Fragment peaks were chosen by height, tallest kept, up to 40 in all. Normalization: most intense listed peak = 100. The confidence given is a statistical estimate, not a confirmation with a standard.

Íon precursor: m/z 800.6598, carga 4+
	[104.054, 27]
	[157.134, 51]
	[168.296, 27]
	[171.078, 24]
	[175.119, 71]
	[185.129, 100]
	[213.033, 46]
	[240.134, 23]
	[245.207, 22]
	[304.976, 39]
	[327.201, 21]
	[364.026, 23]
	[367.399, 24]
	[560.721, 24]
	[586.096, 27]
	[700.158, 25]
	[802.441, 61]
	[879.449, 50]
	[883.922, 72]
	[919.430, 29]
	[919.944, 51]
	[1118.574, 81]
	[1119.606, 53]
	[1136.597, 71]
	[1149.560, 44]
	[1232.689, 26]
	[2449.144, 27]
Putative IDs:
#1 ALAAGGHAVMLGSLLAGTSESPGETEIYQGRR [60%]
Annotation:
M immonium 104.054
a2 157.134
y1 175.119
b2 185.129
b4 327.201
b10 879.449
y16++ 883.922
y17++ 919.430
b13-H2O 1118.574
b13 1136.597

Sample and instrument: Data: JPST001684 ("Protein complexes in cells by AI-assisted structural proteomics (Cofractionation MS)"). The sample was obtained from Bacillus subtilis subsp. subtilis str. 168. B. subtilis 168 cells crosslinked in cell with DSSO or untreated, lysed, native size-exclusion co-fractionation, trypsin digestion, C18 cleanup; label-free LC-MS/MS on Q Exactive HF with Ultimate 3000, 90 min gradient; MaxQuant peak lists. Experimental condition: strain: 168. The proteins had been digested by trypsin.